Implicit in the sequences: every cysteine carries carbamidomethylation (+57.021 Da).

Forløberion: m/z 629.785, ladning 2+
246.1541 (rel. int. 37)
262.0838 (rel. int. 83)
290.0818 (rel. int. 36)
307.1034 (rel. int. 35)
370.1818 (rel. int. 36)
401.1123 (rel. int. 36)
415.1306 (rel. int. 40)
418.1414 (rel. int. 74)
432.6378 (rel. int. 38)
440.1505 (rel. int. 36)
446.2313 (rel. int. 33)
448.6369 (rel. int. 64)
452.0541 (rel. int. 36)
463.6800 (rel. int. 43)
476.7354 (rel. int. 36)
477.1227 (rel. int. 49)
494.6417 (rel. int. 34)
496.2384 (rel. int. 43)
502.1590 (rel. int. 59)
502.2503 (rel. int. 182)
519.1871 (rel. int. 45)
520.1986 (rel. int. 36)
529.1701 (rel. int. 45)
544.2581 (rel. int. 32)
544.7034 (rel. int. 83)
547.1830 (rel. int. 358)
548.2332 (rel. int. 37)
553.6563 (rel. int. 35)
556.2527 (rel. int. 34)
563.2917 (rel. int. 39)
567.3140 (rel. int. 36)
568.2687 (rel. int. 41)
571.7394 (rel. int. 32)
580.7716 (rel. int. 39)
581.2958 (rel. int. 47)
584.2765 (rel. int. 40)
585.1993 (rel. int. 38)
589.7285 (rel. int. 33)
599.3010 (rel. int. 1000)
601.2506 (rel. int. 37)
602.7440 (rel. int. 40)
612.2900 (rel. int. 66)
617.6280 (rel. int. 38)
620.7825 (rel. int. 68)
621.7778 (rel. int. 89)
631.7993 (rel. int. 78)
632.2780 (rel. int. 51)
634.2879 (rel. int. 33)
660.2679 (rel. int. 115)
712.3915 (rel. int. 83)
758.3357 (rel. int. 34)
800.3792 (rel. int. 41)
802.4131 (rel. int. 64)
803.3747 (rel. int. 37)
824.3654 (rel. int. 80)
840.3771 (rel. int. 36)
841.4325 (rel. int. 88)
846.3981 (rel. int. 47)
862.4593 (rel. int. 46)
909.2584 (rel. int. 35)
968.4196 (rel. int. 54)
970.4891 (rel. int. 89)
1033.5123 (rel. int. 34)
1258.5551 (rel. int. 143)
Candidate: CEQEIPPEEK, probability 0.99
Mods: only the fixed ones | Formula: C52H83N13O21S | Calculated mass: 1257.5547 Da | Explained intensity: 50% | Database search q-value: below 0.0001 | Protein: CTP synthase (pyrG, B8GW64)
What each peak is: 262.08 a2; 290.08 b2; 401.11 b3-NH3; 418.14 b3; 476.74 y8-NH3^2+; 502.25 y4; 519.19 a4; 529.17 b4-H2O; 547.18 b4; 581.30 y5-H2O; 599.30 y5; 620.78 parent-H2O^2+; 660.27 b5; 712.39 y6; 841.43 y7

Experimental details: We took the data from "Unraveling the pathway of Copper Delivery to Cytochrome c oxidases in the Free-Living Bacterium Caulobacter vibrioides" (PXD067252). The sample was taken from Caulobacter vibrioides NA1000. Experimental condition: strain: NA1000; material: whole cells. The peptides result from digestion with trypsin. Instrument: timsTOF Pro.